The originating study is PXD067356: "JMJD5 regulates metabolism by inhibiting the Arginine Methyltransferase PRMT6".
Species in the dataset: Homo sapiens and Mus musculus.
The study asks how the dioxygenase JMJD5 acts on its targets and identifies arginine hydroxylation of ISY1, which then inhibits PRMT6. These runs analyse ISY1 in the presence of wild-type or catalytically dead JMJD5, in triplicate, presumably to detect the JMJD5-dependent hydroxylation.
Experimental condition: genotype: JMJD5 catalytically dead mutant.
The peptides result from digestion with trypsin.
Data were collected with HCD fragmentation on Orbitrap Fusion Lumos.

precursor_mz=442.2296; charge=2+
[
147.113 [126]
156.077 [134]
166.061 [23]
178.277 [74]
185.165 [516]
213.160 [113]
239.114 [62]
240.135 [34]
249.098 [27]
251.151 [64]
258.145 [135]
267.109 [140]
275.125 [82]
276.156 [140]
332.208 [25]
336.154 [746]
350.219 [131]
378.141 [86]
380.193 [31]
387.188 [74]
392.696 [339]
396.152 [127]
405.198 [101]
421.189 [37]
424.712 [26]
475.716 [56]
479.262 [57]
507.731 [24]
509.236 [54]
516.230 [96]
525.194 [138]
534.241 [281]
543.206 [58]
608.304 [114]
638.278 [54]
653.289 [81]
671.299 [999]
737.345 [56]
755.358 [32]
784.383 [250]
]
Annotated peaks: 147.113 y1 | 276.156 y2 | 405.198 y3 | 534.241 y4 | 671.299 y5 | 336.154 y5 2+ | 784.383 y6 | 392.696 y6 2+ | 213.160 b2 | 350.219 b3 | 479.262 b4 | 240.135 b4 2+ | 608.304 b5 | 737.345 b6 | 258.145 y2-H2O | 387.188 y3-H2O | 516.230 y4-H2O | 653.289 y5-H2O | 332.208 b3-H2O | 185.165 a2 | 239.114 HE-CO internal | 249.098 HE-H2O internal | 251.151 LH internal | 267.109 HE internal | 378.141 HEE-H2O internal | 380.193 LHE internal | 396.152 HEE internal | 509.236 LHEE internal | 525.194 HEEE internal
Top candidate: VLHEEEK (0.99)
Modifications: none | Chemical formula: C38H62N10O14 | Theoretical neutral mass: 882.4447 Da | Mass error: -0.1 ppm | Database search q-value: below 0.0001 | Precursor neutral mass: 882.445 Da | Residues the ladder does not order: none